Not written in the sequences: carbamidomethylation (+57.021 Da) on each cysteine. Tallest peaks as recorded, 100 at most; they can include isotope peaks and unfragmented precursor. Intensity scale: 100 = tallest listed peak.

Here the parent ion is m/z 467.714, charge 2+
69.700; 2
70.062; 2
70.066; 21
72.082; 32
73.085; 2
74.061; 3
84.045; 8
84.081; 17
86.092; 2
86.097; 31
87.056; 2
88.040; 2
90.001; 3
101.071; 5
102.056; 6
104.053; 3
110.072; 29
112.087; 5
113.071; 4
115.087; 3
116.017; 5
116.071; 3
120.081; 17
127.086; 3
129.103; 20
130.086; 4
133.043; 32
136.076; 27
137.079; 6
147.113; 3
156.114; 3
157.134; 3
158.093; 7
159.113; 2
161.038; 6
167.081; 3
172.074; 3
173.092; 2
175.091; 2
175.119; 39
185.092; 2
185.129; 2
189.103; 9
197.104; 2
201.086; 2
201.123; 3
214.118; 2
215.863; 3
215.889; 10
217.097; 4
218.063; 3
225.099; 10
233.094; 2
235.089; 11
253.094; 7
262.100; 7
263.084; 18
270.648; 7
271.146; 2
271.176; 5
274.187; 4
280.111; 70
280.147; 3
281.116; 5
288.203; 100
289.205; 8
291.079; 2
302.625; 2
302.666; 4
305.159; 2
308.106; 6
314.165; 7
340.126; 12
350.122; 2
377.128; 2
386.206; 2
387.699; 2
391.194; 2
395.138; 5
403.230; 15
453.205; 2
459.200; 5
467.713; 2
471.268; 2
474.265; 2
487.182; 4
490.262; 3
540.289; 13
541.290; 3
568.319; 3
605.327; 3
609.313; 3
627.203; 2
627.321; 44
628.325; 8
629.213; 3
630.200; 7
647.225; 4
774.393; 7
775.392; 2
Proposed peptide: CFSHDLR, high
PTMs: only the fixed ones | Chemical formula: C39H59N13O12S | Calculated mass: 933.4127 Da | Cleavages seen: 6 of 6 | Protein match: Mitochondrial-processing peptidase subunit beta (EmuJ_000113700, A0A087VZ00) | Protein positions: 127-133 | Protein's organism: Echinococcus multilocularis | Order taken from the database: none
Explained peaks: 86.097 -> imm(L/I) | 88.040 -> imm(D) | 110.072 -> imm(H) | 112.087 -> imm(R-NH3) | 120.081 -> imm(F) | 133.043 -> a1+ | 158.093 -> y1-NH3+ | 175.119 -> y1+ | 197.104 -> int(SH-CO) | 225.099 -> int(SH) | 253.094 -> int(HD) | 270.648 -> y4++ | 271.176 -> y2-NH3+ | 280.111 -> a2+ | 281.116 -> a2+ iso1 | 288.203 -> y2+ | 289.205 -> y2+ iso1 | 305.159 -> y5-H2O++ | 308.106 -> b2+ | 314.165 -> y5++ | 340.126 -> int(SHD) | 377.128 -> b3-H2O+ | 386.206 -> y3-NH3+ | 387.699 -> y6++ | 395.138 -> b3+ | 403.230 -> y3+ | 459.200 -> precursor-NH3++ | 467.713 -> precursor++ | 540.289 -> y4+ | 541.290 -> y4+ iso1 | 609.313 -> y5-H2O+ | 627.321 -> y5+ | 628.325 -> y5+ iso1 | 629.213 -> b5-H2O+ | 647.225 -> b5+ | 774.393 -> y6+ | 775.392 -> y6+ iso1

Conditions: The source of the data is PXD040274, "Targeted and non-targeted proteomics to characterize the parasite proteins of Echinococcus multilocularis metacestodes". Species sampled: Echinococcus multilocularis. Protein digestion was performed with trypsin. Fragmentation by HCD.